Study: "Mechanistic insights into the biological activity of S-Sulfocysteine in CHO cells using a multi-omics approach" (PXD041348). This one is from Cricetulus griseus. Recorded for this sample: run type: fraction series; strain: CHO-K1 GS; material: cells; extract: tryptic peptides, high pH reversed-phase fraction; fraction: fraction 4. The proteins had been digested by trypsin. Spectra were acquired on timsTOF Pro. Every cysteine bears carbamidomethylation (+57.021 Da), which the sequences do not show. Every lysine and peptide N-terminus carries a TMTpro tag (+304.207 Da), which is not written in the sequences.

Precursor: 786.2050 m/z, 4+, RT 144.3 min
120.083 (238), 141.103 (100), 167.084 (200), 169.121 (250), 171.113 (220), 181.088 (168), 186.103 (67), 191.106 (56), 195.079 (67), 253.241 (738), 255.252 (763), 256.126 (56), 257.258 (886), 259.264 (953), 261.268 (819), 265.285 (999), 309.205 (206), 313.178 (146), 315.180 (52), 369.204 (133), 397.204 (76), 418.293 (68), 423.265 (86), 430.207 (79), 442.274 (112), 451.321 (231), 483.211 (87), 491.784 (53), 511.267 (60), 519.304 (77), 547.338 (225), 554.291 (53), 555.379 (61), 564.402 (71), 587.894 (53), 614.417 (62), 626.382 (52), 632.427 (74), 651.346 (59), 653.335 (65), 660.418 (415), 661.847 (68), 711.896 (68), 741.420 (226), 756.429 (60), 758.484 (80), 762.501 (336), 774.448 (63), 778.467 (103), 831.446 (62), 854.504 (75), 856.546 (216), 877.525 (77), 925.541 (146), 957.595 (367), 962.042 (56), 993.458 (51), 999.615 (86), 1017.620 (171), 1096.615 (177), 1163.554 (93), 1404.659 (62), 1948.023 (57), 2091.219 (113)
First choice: IEIPVTPTSQSVPSSPSIPGTPTLK
Confidence: 0.90
Competing matches: -
Modifications: only the fixed ones | Formula: C129[13C]14H239N29[15N]4O44 | Theoretical neutral mass: 3140.7830 Da | Error: +2.5 ppm | Intensity explained: 19% | Cleavages seen: 9 of 24 | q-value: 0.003 | Source protein: mRNA (2'-O-methyladenosine-N(6)-)-methyltransferase (Pcif1, G3H8V3) | Protein positions: 253-277
Peaks accounted for:
  418.29 b1+
  451.32 y1+
  547.34 b2+
  564.40 y2+
  632.43 a3+
  660.42 b3+
  762.50 y4+
  856.55 b5+
  957.60 b6+
  999.62 y7-H2O+
  1017.62 y7+